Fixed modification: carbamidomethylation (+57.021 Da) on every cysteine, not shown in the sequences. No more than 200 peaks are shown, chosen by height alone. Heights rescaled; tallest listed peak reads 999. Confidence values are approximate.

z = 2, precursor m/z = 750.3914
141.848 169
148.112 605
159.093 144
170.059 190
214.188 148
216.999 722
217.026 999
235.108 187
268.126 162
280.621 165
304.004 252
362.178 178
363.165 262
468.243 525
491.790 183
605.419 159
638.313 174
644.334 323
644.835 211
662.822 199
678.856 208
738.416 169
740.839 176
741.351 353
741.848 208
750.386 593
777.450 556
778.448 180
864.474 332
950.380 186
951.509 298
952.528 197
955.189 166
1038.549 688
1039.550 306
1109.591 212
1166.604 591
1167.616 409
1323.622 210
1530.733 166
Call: VSFGASSSPVIYASK (confident, 99%)
Monoisotopic mass: 1498.7668 Da; Explained intensity: 41%; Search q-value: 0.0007; Protein match: Vimentin like (viml, Q6PBS2); Taxon: Danio rerio; Measured neutral mass: 1498.768 Da
Explained peaks: [(1038.549, "y10"), (750.386, "p^2"), (1166.604, "y12"), (777.450, "y7"), (468.243, "y4"), (1167.616, "y12 iso1"), (864.474, "y8"), (1039.550, "y10 iso1"), (951.509, "y9"), (363.165, "internal SFGA"), (1109.591, "y11"), (778.448, "y7 iso1")]

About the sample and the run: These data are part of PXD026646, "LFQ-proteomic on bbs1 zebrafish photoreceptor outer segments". The sample was prepared from Danio rerio. Sample details: material: photoreceptor outer segments (retina); genotype: wild type sibling; time: adult, 5 months; extract: sucrose gradient enriched outer segments. Cleaved with trypsin. The peptide ions were fragmented by HCD; the mass spectrometer was Q Exactive HF.